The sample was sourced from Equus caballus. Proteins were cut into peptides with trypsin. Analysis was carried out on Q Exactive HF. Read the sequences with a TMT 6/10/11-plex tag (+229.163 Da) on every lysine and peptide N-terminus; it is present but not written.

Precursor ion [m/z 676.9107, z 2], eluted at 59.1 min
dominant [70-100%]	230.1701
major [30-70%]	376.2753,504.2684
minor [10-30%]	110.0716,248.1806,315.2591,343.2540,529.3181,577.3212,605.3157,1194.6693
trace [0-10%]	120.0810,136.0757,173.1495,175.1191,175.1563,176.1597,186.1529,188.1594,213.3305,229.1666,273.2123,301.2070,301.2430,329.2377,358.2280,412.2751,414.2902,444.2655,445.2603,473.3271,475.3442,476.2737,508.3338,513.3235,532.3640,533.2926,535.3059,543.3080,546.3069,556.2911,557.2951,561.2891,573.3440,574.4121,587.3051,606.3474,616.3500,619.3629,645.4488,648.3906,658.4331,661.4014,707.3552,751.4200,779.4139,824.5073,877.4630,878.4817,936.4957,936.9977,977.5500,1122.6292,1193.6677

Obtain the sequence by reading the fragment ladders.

From precursor m/z 676.9107 and charge 2+, the neutral mass comes to 1351.807 Da.

Start at 19.018 (water plus a proton) and follow the y series from the C-terminus:
y1 376.2753: +357.2575 = K(+229.16)
y2 475.3442: +99.0689 = V
y3 574.4121: +99.0679 = V
y5 824.5073: +250.0952 = possibly C + F, or S + Y (order not shown)
The gap from the last y ion to the whole peptide (MH+) is 528.31, which corresponds to possibly L/I + W, after taking off the terminal +229.16 (order not shown)

Reading from the N-terminal end, the b series starts at a proton (1.007):
b1 301.2070: +300.1997 = A with the terminal +229.16
b2 414.2902: +113.0832 = L/I
b3 529.3181: +115.0279 = D
b4 616.3500: +87.0319 = S
b5 779.4139: +163.0639 = Y
b6 878.4817: +99.0678 = V
b7 977.5500: +99.0683 = V
(MH+ - H2O) less the final b ion: 357.25 = K(+229.16)

For the matched peptide, ALDSYVVK, the calculated mass is 1351.812 Da. The ladders do not distinguish L from I.

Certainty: very high, 99%
Fragment ions: y1 376.2753, y2 475.3442, y3 574.4121, y5 824.5073, b1 301.2070, b2 414.2902, b3 529.3181, b4 616.3500, b5 779.4139, b6 878.4817, b7 977.5500, a1 273.2123, a5 751.4200, imm Y 136.0757, cleaved tag 230.1701